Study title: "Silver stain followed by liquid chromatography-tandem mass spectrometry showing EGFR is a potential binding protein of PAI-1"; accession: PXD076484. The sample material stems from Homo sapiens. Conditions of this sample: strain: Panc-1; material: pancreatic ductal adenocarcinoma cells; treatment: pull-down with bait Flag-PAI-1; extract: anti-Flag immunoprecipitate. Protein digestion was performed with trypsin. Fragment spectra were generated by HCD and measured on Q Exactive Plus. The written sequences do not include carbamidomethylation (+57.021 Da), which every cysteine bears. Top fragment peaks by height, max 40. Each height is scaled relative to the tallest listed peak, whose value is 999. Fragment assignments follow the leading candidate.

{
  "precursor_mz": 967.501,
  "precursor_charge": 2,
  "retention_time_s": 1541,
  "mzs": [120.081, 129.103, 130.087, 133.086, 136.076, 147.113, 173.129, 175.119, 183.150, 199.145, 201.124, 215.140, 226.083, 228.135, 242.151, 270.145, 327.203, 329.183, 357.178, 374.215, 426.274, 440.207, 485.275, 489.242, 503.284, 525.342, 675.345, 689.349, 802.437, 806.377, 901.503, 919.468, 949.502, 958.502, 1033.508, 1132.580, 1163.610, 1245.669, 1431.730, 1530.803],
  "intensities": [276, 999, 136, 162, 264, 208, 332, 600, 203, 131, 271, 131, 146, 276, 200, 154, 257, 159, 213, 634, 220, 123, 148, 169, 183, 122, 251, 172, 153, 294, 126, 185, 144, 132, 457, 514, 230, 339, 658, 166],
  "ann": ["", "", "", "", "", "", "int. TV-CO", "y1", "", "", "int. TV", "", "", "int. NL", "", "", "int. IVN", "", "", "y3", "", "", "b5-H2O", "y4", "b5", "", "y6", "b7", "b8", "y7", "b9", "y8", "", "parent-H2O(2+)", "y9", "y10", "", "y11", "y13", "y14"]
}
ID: KSSTVGEIVNLMSVDAQR
ID confidence: 90%
Modifications: none
Formula: C80H140N24O29S
Explained intensity: 60%
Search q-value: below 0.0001
Protein match: Multidrug resistance-associated protein 1 (ABCC1, P33527)
Taxon: Homo sapiens